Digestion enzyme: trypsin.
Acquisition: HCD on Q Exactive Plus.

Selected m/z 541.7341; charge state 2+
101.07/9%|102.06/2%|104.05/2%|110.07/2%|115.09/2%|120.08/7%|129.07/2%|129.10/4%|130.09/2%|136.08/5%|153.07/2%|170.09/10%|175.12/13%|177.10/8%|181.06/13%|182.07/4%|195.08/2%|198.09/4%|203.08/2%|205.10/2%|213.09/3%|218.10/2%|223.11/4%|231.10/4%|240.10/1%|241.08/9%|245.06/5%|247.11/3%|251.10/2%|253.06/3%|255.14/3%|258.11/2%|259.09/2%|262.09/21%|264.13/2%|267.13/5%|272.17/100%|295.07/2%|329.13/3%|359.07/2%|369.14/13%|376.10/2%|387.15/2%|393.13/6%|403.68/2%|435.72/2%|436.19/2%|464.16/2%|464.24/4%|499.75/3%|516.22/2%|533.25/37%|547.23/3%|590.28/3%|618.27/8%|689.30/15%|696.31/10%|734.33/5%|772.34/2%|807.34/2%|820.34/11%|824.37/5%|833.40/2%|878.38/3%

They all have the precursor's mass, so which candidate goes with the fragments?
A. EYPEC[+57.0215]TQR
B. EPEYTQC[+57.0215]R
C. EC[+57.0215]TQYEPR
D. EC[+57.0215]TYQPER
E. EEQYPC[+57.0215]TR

E
Matched b and y ion counts: 1 for A, 1 for B, 2 for C, 1 for D and 8 for E.

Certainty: 99%
Fragment assignments:
m/z 533.25: y4
m/z 175.12: y1
m/z 369.14: b3-H2O
m/z 696.31: y5
m/z 241.08: b2-H2O
m/z 101.07: imm. Q
m/z 267.13: y4++
m/z 824.37: y6
m/z 136.08: imm. Y
m/z 231.10: a2
m/z 436.19: y3
m/z 516.22: y4-NH3
m/z 102.06: a1
m/z 807.34: y6-NH3
m/z 387.15: b3
m/z 403.68: y6-H2O++
m/z 259.09: b2
Likely interfering peptide: NMM[+15.9949]AAC[+57.0215]DPR (2+), giving y2 272.17, b3 393.13, b4 464.16, y4 547.23, y5 618.27, y6 689.30